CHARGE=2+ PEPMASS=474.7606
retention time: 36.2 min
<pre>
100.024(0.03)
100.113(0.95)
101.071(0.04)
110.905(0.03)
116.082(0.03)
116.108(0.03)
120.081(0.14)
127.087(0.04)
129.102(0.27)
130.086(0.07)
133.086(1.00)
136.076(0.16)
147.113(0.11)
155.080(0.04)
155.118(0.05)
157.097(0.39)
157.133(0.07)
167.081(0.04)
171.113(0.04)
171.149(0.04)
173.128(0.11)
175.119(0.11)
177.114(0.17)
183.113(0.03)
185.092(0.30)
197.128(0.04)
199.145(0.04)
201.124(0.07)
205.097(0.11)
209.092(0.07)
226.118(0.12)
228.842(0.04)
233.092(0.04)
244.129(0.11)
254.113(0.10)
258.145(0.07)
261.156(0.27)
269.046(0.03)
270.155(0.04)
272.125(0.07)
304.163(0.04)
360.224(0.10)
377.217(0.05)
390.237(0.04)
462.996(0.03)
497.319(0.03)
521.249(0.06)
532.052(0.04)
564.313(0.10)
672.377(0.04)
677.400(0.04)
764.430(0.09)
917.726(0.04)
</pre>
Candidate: SPSIGFVNK
Reliability: almost certain, 99%
Calculated mass: 947.5076 Da
Mass error: -1.0 ppm
Bond coverage: 6 of 8
Observed mass: 947.507 Da
Order not shown by the fragments: S1-P2, G5-F6
Matched peaks: 157.097 a2+; 185.092 b2+; 129.102 y1-H2O+; 261.156 y2+; 120.081 imm. F; 147.113 y1+; 244.129 a3+; 254.113 b3-H2O+; 564.313 y5+; 360.224 y3+; 764.430 y7+; 130.086 y1-NH3+; 258.145 internal SIG; 272.125 b3+; 167.081 b2-H2O+; 677.400 y6+

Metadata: Organism of origin: Drosophila melanogaster. Recorded for this sample: extract: affinity pull-down. Proteins were cut into peptides with trypsin. Precursors were fragmented using HCD; instrument: Q Exactive.